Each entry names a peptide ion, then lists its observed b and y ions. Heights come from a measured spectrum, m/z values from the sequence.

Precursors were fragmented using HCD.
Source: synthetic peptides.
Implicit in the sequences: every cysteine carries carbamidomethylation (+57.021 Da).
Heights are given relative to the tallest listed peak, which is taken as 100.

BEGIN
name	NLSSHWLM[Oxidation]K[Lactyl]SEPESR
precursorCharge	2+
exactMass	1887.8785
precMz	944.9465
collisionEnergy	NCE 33
|M/Z|int|annotation|
|-----|-----|-----|
|175.119|74|y1+|
|228.134|50|b2+|
|262.151|75|y2+|
|488.246|100|y4+|
|539.257|39|b5+|
|617.289|23|y5+|
|704.321|41|y6+|
|725.337|46|b6+|
|744.351|28|y11++|
|787.867|13|y12++|
|831.383|18|y13++|
|838.421|19|b7+|
|904.437|75|y7+|
|985.456|11|b8+|
|1051.472|36|y8+|
|1164.557|43|y9+|
|1350.636|48|y10+|
END

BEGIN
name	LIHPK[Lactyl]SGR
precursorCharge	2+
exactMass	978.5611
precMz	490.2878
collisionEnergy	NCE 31
|M/Z|int|annotation|
|-----|-----|-----|
|175.119|3|y1+|
|227.175|4|b2+|
|232.140|1|y2+|
|260.148|1|y4++|
|308.674|18|y5++|
|319.172|3|y3+|
|331.205|1|b5++|
|364.234|40|b3+|
|377.204|83|y6++|
|433.746|4|y7++|
|461.287|1|b4+|
|519.289|5|y4+|
|616.341|100|y5+|
|661.403|1|b5+|
|748.435|1|b6+|
|753.400|26|y6+|
|805.457|1|b7+|
|866.484|1|y7+|
END

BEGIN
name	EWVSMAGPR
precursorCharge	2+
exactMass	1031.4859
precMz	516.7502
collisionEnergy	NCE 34
|M/Z|int|annotation|
|-----|-----|-----|
|175.119|5|y1+|
|266.139|1|y5++|
|272.172|3|y2+|
|309.655|1|y6++|
|316.129|10|b2+|
|329.193|15|y3+|
|359.189|1|y7++|
|400.230|28|y4+|
|415.198|1|b3+|
|531.271|20|y5+|
|618.303|100|y6+|
|717.371|57|y7+|
|903.451|1|y8+|
END

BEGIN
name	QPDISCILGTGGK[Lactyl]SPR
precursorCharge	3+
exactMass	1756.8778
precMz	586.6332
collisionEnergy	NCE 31
|M/Z|int|annotation|
|-----|-----|-----|
|175.119|66|y1+|
|226.119|11|b2+|
|272.172|27|y2+|
|280.164|5|y4++|
|308.674|7|y5++|
|337.185|7|y6++|
|359.204|16|y3+|
|387.709|1|y7++|
|416.220|3|y8++|
|454.230|12|b4+|
|541.262|14|b5+|
|559.320|24|y4+|
|616.341|21|y5+|
|673.363|52|y6+|
|701.292|2|b6+|
|774.410|17|y7+|
|814.376|3|b7+|
|831.432|100|y8+|
|927.460|3|b8+|
|944.516|10|y9+|
|1057.600|1|y10+|
END

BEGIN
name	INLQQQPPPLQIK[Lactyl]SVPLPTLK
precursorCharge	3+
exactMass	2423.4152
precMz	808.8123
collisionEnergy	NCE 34
|M/Z|int|annotation|
|-----|-----|-----|
|147.113|100|y1+|
|228.134|34|b2+|
|260.197|15|y2+|
|341.218|19|b3+|
|361.245|5|y3+|
|458.297|96|y4+|
|469.277|11|b4+|
|571.381|4|y5+|
|597.336|14|b5+|
|668.434|95|y6+|
|725.394|31|b6+|
|767.503|16|y7+|
|801.995|26|y14++|
|822.447|10|b7+|
|850.521|29|y15++|
|854.535|57|y8+|
|1032.596|5|b18++|
|1042.609|20|y18++|
|1054.651|36|y9+|
|1129.636|7|b10+|
|1167.735|15|y10+|
|1295.793|8|y11+|
|1370.779|5|b12+|
|1505.930|4|y13+|
END

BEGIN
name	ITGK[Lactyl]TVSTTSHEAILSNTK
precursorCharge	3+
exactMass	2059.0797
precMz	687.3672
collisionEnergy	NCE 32
|M/Z|int|annotation|
|-----|-----|-----|
|147.113|22|y1+|
|215.139|100|b2+|
|225.121|4|y4++|
|248.160|20|y2+|
|272.160|21|b3+|
|362.203|17|y3+|
|449.235|26|y4+|
|472.277|8|b4+|
|506.775|7|y9++|
|550.291|2|y10++|
|562.320|24|y5+|
|600.815|9|y11++|
|651.338|11|y12++|
|672.393|2|b6+|
|675.404|9|y6+|
|693.349|2|b13++|
|694.854|37|y13++|
|744.389|42|y14++|
|746.441|24|y7+|
|749.891|2|b14++|
|794.912|50|y15++|
|860.472|2|b8+|
|875.483|14|y8+|
|894.971|6|y16++|
|906.971|7|b17++|
|923.481|50|y17++|
|974.005|19|y18++|
|1012.542|9|y9+|
|1099.574|5|y10+|
|1185.611|1|b11+|
|1200.622|12|y11+|
|1301.670|8|y12+|
|1385.691|2|b13+|
|1388.702|11|y13+|
|1487.770|1|y14+|
|1498.775|5|b14+|
|1588.818|4|y15+|
END

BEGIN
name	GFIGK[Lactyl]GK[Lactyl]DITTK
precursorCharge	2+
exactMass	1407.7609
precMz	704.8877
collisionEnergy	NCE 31
|M/Z|int|annotation|
|-----|-----|-----|
|147.113|63|y1+|
|205.097|52|b2+|
|248.160|25|y2+|
|318.181|15|b3+|
|349.208|53|y3+|
|375.203|21|b4+|
|462.292|20|y4+|
|474.245|3|b8++|
|517.790|25|y8++|
|546.301|10|y9++|
|575.319|3|b5+|
|577.319|19|y5+|
|602.843|18|y10++|
|676.377|1|y11++|
|777.435|12|y6+|
|834.457|91|y7+|
|1034.573|25|y8+|
|1091.594|100|y9+|
|1161.615|3|b10+|
|1204.678|12|y10+|
END

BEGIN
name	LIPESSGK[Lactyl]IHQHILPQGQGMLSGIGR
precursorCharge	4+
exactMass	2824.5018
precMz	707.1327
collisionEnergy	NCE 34
|M/Z|int|annotation|
|-----|-----|-----|
|175.119|34|y1+|
|227.175|26|b2+|
|232.140|7|y2+|
|345.224|6|y3+|
|402.246|38|y4+|
|467.249|3|b12+++|
|489.278|96|y5+|
|600.811|47|y12++|
|602.362|83|y6+|
|657.353|3|y13++|
|700.370|93|b12++|
|733.403|22|y7+|
|790.424|100|y8+|
|846.454|33|y16++|
|867.118|15|y24+++|
|914.984|6|y17++|
|918.483|11|y9+|
|975.504|51|y10+|
|1100.094|6|y20++|
|1103.563|8|y11+|
|1187.126|12|y22++|
|1200.615|86|y12+|
|1251.648|6|y23++|
|1313.699|17|y13+|
|1399.733|42|b12+|
|1426.783|5|y14+|
|1563.842|3|y15+|
END

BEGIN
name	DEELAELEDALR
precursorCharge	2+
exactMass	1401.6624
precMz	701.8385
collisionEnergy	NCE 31
|M/Z|int|annotation|
|-----|-----|-----|
|175.119|50|y1+|
|245.077|99|b2+|
|288.203|31|y2+|
|359.240|30|y3+|
|374.119|100|b3+|
|458.740|1|y8++|
|474.267|16|y4+|
|487.203|12|b4+|
|558.241|3|b5+|
|603.310|30|y5+|
|644.325|2|y11++|
|687.283|3|b6+|
|716.394|53|y6+|
|800.367|2|b7+|
|845.436|64|y7+|
|916.473|86|y8+|
|1029.557|35|y9+|
|1158.600|17|y10+|
END

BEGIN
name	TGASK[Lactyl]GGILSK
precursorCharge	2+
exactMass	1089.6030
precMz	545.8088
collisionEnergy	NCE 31
|M/Z|int|annotation|
|-----|-----|-----|
|147.113|32|y1+|
|159.076|100|b2+|
|230.114|43|b3+|
|234.145|66|y2+|
|316.156|5|b7++|
|317.146|6|b4+|
|347.229|32|y3+|
|387.740|11|y7++|
|431.256|32|y8++|
|460.313|4|y4+|
|466.774|11|y9++|
|495.285|8|y10++|
|517.334|12|y5+|
|574.283|4|b6+|
|574.356|88|y6+|
|631.305|4|b7+|
|744.389|7|b8+|
|774.472|29|y7+|
|857.473|4|b9+|
|861.504|64|y8+|
|932.541|24|y9+|
|989.563|12|y10+|
END

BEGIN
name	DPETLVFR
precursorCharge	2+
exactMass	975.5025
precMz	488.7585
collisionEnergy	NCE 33
|M/Z|int|annotation|
|-----|-----|-----|
|175.119|80|y1+|
|213.087|46|b2+|
|322.187|25|y2+|
|342.130|19|b3+|
|421.256|47|y3+|
|431.245|13|y7++|
|534.340|40|y4+|
|635.388|100|y5+|
|764.430|66|y6+|
END

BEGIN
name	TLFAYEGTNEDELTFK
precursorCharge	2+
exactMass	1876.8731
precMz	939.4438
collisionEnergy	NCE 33
|M/Z|int|annotation|
|-----|-----|-----|
|147.113|95|y1+|
|215.139|100|b2+|
|294.181|15|y2+|
|362.207|55|b3+|
|395.229|31|y3+|
|433.245|16|b4+|
|508.313|15|y4+|
|577.272|11|y10++|
|637.356|25|y5+|
|752.383|22|y6+|
|995.468|16|y8+|
|1096.516|15|y9+|
|1126.505|20|b10+|
|1153.537|72|y10+|
|1282.580|39|y11+|
|1445.643|32|y12+|
|1516.680|20|y13+|
|1663.749|8|y14+|
END

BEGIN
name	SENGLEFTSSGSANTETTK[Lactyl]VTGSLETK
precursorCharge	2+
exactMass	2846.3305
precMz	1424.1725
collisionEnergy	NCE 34
|M/Z|int|annotation|
|-----|-----|-----|
|147.113|7|y1+|
|217.082|14|b2+|
|248.160|38|y2+|
|331.125|10|b3+|
|377.203|20|y3+|
|388.146|22|b4+|
|490.287|20|y4+|
|501.230|9|b5+|
|577.319|17|y5+|
|630.273|13|b6+|
|634.341|54|y6+|
|735.388|100|y7+|
|834.457|56|y8+|
|878.389|7|b8+|
|1034.573|27|y9+|
|1135.620|19|y10+|
|1236.668|32|y11+|
|1365.711|14|y12+|
|1466.758|11|y13+|
|1580.801|14|y14+|
|1882.924|10|y18+|
END

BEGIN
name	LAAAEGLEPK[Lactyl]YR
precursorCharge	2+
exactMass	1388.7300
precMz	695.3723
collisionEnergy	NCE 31
|M/Z|int|annotation|
|-----|-----|-----|
|175.119|13|y1+|
|185.128|79|b2+|
|256.166|67|b3+|
|327.203|16|b4+|
|338.182|4|y2+|
|439.243|1|y6++|
|456.245|4|b5+|
|513.267|8|b6+|
|532.275|1|y8++|
|538.298|2|y3+|
|567.793|1|y9++|
|626.351|2|b7+|
|635.351|100|y4+|
|764.394|49|y5+|
|877.478|19|y6+|
|934.499|82|y7+|
|1052.562|1|b10+|
|1063.542|48|y8+|
|1134.579|30|y9+|
|1205.616|22|y10+|
|1215.626|1|b11+|
|1276.653|5|y11+|
END